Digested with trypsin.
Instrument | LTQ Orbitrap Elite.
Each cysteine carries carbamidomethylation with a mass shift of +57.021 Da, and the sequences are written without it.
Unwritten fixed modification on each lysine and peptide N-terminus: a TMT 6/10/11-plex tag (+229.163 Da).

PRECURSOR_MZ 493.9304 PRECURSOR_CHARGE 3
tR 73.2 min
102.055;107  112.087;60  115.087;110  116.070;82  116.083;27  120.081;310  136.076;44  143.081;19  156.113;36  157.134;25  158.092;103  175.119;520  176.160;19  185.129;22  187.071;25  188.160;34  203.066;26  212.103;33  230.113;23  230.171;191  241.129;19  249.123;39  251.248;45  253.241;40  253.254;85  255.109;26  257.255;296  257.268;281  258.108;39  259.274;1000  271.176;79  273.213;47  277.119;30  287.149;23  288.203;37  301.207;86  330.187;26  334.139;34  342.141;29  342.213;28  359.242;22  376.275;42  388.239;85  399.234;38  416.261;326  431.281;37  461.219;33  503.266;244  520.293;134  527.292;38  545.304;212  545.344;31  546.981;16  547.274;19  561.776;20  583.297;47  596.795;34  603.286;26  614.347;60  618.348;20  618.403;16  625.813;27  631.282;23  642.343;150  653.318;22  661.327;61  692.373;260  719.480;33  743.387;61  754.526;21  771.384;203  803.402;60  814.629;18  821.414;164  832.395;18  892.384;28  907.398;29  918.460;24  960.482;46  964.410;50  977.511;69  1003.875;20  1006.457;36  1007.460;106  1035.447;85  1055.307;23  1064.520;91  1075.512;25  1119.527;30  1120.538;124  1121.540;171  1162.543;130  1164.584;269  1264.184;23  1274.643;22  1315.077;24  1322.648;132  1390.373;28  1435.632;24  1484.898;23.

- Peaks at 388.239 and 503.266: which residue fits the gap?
  The residue matching the gap of 115.027 is aspartate (D), residue mass 115.027.

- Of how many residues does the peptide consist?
  The peptide is 11 residues long.

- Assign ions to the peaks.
  m/z 102.055: imm(E)
m/z 112.087: imm(R-NH3)
m/z 120.081: imm(F)
m/z 157.134: internal AI-CO
m/z 158.092: y1-NH3
m/z 175.119: y1
m/z 185.129: internal AI
m/z 187.071: internal EG
m/z 203.066: internal SD
m/z 230.171: cleaved tag
m/z 249.123: internal EF-CO
m/z 258.108: internal EGA
m/z 271.176: y2-NH3
m/z 273.213: a1
m/z 277.119: internal EF
m/z 288.203: y2
m/z 301.207: b1
m/z 330.187: b4++
m/z 334.139: internal FEG
m/z 342.213: y3-NH3
m/z 359.242: y3
m/z 388.239: b2
m/z 399.234: y4-NH3
m/z 416.261: y4
m/z 503.266: b3
m/z 527.292: y5-H2O
m/z 545.304: y5
m/z 596.795: b9++
m/z 642.343: b4-NH3
m/z 692.373: y6
m/z 771.384: b5-NH3
m/z 803.402: y7-H2O
m/z 821.414: y7
m/z 960.482: y8-NH3
m/z 977.511: y8
m/z 1064.520: b7
m/z 1075.512: y9-NH3
m/z 1121.540: b8
m/z 1162.543: y10-NH3

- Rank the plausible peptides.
  ASDREFEGAIR
ID confidence: 99%

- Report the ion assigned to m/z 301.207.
  Peak m/z 301.207 -> b1: the first residue (A), charge 1+.

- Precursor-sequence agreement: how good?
  Theoretical m/z = 493.9300, thus error = +0.9 ppm.

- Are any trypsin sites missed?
  1, C-terminal to R4.